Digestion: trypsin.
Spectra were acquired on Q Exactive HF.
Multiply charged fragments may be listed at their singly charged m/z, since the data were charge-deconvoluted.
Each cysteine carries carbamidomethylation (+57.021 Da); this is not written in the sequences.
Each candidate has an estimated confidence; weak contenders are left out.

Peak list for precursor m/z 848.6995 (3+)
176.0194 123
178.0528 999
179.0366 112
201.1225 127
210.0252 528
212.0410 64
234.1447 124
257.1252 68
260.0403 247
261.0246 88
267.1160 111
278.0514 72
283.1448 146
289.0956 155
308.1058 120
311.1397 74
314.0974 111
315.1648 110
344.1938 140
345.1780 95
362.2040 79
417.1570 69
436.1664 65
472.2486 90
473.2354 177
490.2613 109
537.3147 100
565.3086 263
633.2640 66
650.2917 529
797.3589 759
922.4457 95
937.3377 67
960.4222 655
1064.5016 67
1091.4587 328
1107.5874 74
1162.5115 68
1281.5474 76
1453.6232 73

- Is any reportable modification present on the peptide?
  No modification to report.

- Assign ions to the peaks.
  201.1225 → b2
234.1447 → y2
257.1252 → int(QQ)
283.1448 → int(YF-CO)
289.0956 → int(CQ)
308.1058 → int(FC)
311.1397 → int(YF)
315.1648 → b3
344.1938 → y3-H2O
345.1780 → y3-NH3
362.2040 → y3
417.1570 → int(CQQ)
436.1664 → int(FCQ)
472.2486 → y4-H2O
473.2354 → y4-NH3
490.2613 → y4
537.3147 → a5
565.3086 → b5
633.2640 → y5-NH3
650.2917 → y5
797.3589 → y6
922.4457 → b8
960.4222 → y7
1091.4587 → y8
1162.5115 → y9
1281.5474 → b11
1453.6232 → b13

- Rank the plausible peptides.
  SLNIHPMEEDDTAMYFCQQSK (prob. 0.99)

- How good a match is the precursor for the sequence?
  From the calculated m/z, 848.6995, an error of 0.0 ppm follows.

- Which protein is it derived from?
  Ig kappa chain V-III region PC 2880/PC 1229 (P01654), residues 76 to 96; it is shared, with other genes numbering 6.

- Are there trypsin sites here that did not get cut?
  Zero missed sites.